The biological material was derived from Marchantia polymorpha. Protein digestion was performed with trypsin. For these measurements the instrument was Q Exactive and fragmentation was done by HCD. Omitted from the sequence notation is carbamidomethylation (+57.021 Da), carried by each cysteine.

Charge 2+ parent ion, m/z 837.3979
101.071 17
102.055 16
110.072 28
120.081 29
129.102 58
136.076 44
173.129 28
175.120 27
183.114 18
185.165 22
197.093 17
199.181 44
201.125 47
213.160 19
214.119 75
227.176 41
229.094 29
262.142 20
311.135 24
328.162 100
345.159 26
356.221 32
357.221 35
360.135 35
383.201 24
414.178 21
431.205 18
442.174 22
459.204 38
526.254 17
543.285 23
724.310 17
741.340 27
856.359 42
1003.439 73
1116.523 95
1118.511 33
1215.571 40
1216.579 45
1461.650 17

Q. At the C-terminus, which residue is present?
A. Lysine, K.

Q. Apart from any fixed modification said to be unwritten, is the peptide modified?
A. No.

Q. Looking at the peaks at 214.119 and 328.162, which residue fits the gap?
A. The spacing of 114.043 matches asparagine (N), whose residue mass is 114.043.

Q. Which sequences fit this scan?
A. VNNMVLFDQSTYDK [very high, 99%]

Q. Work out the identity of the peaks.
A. [(262.142, "y2"), (526.254, "y4"), (741.340, "y6"), (856.359, "y7"), (1003.439, "y8"), (1116.523, "y9"), (1215.571, "y10"), (214.119, "b2"), (328.162, "b3"), (459.204, "b4"), (129.102, "y1-18"), (724.310, "y6-17"), (197.093, "b2-17"), (311.135, "b3-17"), (442.174, "b4-17"), (431.205, "a4"), (185.165, "int VL-28"), (213.160, "int VL"), (229.094, "int NN"), (345.159, "int NMV"), (360.135, "int NNM"), (101.071, "imm(Q)"), (120.081, "imm(F)"), (136.076, "imm(Y)"), (1216.579, "y10 iso1")]

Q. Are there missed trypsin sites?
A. Zero missed sites.

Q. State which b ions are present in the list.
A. b2, b3 and b4.

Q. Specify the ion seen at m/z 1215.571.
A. The ion y10 gives the peak at m/z 1215.571; it corresponds to the last 10 residues (VLFDQSTYDK), charge 1+.

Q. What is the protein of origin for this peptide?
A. 40S ribosomal protein S25 (AXG93_136s1190, A0A176W4Z5), residues 82 to 95; number of other genes with the same peptide: 1.